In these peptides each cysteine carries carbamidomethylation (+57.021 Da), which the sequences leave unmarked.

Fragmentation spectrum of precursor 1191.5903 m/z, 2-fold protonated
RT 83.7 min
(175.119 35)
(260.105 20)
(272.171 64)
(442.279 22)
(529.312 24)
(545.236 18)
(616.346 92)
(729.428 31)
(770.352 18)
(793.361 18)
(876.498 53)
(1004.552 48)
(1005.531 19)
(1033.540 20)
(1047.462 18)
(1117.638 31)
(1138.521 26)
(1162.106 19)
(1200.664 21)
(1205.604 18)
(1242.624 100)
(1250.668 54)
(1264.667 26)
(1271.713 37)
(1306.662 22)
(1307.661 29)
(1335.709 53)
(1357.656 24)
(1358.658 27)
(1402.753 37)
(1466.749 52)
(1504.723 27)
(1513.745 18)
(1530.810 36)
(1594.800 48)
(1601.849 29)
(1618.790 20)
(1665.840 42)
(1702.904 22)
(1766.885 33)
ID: VAMQDATAQMAM(+15.99)LQFISSGLPR (0.99)
Elemental formula: C101H168N28O32S3
Monoisotopic mass: 2381.1542 Da
Intensity explained: 66%
Bonds covered: 16 of 21
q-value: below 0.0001
Protein: Aconitate hydratase, mitochondrial (A0A7M7IW42)
Taxon: Nasonia vitripennis
Measured neutral mass: 2381.166 Da
Order not shown by the fragments: V1-D5, G19-L20
Interpreted peaks:
y1: 175.119
int MQ: 260.105
y2: 272.171
y4: 442.279
y5: 529.312
b5: 545.236
y6: 616.346
y7: 729.428
b8-H2O: 770.352
y8: 876.498
y9: 1004.552
b10: 1047.462
y10: 1117.638
y11: 1264.667
y12-CH4SO: 1271.713
y12: 1335.709
y13-CH4SO: 1402.753
y13: 1466.749
y14-CH4SO: 1530.810
y14: 1594.800
y15-CH4SO: 1601.849
y15: 1665.840
y16-CH4SO: 1702.904
y16: 1766.885

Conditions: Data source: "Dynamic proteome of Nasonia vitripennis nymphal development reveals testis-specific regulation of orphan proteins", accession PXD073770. The biological source of the sample is Nasonia vitripennis. The proteins had been digested by trypsin. The instrument used was Q Exactive HF.